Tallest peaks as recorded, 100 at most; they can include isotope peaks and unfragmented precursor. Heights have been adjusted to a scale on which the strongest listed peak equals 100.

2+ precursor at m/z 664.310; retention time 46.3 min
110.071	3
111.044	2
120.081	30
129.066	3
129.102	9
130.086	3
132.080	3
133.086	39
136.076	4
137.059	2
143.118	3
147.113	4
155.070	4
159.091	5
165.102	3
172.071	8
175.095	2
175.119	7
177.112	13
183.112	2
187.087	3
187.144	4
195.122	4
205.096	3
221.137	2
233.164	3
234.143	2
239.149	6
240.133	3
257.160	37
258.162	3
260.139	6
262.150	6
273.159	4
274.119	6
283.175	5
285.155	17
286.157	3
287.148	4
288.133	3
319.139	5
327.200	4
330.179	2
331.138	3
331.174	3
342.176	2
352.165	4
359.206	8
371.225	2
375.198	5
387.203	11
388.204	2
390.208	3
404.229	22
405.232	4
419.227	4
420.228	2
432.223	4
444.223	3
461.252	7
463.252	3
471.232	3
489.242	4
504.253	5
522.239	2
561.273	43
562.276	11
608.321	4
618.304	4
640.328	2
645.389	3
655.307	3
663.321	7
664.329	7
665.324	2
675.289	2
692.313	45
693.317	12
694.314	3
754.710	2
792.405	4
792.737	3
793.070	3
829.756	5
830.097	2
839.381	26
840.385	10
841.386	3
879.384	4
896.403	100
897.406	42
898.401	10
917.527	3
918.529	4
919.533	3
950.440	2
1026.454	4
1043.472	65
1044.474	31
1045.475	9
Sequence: GGGLFGFMGNQSR
Reliability: 0.90
Runners-up: none
Intensity explained: 68%
Backbone bonds with an ion: 10 of 12
Taxon: Homo sapiens
Residues whose order the peaks leave open: none
Ions assigned: 896.403 (y8); 1043.472 (y9); 692.313 (y6); 561.273 (y5); 897.406 (y8 isotope); 257.160 (a4); 1044.474 (y9 isotope); 120.081 (immonium F); 839.381 (y7); 404.229 (a5); 285.155 (b4); 693.317 (y6 isotope); 562.276 (y5 isotope); 898.401 (y8 2nd isotope); 840.385 (y7 isotope); 1045.475 (y9 2nd isotope); 172.071 (b3); 461.252 (a6); 175.119 (y1); 262.150 (y2); 504.253 (y4); 618.304 (b7-H2O); 432.223 (b5); 352.165 (internal FGF); 405.232 (a5 isotope); 489.242 (b6); 879.384 (y8-NH3); 258.162 (a4 isotope); 655.307 (precursor-H2O²⁺); 694.314 (y6 2nd isotope); 205.096 (internal FG); 471.232 (b6-H2O); 390.208 (y3); 286.157 (b4 isotope); 841.386 (y7 2nd isotope); 522.239 (y9²⁺); 675.289 (y6-NH3)

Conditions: Sample origin: Homo sapiens. Fragmentation method: HCD.